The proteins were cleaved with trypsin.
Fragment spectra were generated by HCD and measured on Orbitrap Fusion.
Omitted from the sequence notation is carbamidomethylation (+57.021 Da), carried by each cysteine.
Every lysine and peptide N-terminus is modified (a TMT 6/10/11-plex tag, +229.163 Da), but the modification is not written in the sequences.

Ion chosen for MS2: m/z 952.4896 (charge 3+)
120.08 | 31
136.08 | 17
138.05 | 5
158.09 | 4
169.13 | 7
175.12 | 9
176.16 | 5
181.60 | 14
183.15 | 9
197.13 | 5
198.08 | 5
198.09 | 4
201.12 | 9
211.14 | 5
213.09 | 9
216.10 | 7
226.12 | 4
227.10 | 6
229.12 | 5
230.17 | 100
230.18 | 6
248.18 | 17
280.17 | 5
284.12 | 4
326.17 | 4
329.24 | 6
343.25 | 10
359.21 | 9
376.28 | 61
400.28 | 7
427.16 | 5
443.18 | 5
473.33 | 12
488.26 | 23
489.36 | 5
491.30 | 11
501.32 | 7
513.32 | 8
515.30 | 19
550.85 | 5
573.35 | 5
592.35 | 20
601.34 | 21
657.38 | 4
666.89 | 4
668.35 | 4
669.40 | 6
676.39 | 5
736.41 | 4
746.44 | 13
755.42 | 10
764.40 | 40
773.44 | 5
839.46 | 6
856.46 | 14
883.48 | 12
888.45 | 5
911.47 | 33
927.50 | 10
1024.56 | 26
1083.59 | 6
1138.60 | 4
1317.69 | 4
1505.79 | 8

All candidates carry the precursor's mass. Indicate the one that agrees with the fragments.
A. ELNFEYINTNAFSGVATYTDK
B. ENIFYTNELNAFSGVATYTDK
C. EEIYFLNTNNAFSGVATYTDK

C (EEIYFLNTNNAFSGVATYTDK). Count the b and y ions that match: 10 for A, 9 for B and 15 for C.

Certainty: 0.99
Assigned peaks:
- 120.08: immonium F
- 136.08: immonium Y
- 198.09: internal-NT-H2O
- 216.10: internal-NT
- 230.17: cleaved tag
- 359.21: b1
- 376.28: y1
- 488.26: b2
- 491.30: y2
- 573.35: a3
- 592.35: y3
- 601.34: b3
- 736.41: a4
- 755.42: y4
- 764.40: b4
- 856.46: y5
- 883.48: a5
- 911.47: b5
- 927.50: y6
- 1024.56: b6
- 1083.59: y8
- 1138.60: b7
- 1317.69: y10